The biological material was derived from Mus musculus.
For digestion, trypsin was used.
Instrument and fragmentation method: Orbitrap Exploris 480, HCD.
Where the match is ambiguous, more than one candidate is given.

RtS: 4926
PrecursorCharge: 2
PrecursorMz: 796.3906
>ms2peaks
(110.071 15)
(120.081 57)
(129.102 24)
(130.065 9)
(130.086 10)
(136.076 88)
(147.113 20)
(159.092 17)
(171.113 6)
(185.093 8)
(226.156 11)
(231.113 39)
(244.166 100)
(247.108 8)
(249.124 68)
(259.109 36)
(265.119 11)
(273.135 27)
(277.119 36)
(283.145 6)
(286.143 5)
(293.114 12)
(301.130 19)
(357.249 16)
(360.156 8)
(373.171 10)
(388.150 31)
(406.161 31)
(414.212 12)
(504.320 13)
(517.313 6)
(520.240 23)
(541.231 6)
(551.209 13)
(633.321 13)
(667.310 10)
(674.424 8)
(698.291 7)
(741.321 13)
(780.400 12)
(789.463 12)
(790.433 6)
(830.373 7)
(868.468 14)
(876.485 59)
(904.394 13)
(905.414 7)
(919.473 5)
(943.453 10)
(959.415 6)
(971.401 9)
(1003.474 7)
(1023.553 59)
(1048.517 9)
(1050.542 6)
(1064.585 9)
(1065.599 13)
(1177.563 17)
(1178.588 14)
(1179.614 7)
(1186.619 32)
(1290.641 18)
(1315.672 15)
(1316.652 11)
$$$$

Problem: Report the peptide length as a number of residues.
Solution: Length: 13 residues.

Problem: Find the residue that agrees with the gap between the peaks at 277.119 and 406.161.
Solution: The spacing comes out at 129.042. That corresponds to glutamate (E), residue mass 129.043.

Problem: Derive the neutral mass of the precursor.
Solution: Take the m/z, subtract 1.00728, multiply what remains by 2, and you get 1590.767 Da.

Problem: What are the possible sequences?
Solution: EFEYFSDAVFIPK [0.99]

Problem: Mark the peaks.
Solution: imm F = 120.081, y1-18 = 129.102, y1-17 = 130.086, imm Y = 136.076, y1 = 147.113, AV internal = 171.113, y2-18 = 226.156, y2 = 244.166, a2 = 249.124, b2-18 = 259.109, EY-28 internal = 265.119, b2 = 277.119, DAV internal = 286.143, EY internal = 293.114, y3 = 357.249, SDAV internal = 373.171, b3-18 = 388.150, b3 = 406.161, y4 = 504.320, b4-18 = 551.209, y6 = 674.424, y8 = 876.485, y9 = 1023.553, y10 = 1186.619

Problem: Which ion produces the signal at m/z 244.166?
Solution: Peak m/z 244.166 -> y2: the last 2 residues (PK), charge 1+.

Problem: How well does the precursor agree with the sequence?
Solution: Since the calculated m/z is 796.3876, the error works out to +3.8 ppm.

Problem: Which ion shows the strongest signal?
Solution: The peak at m/z 244.166 belongs to y2, i.e. the last 2 residues (PK), charge 1+.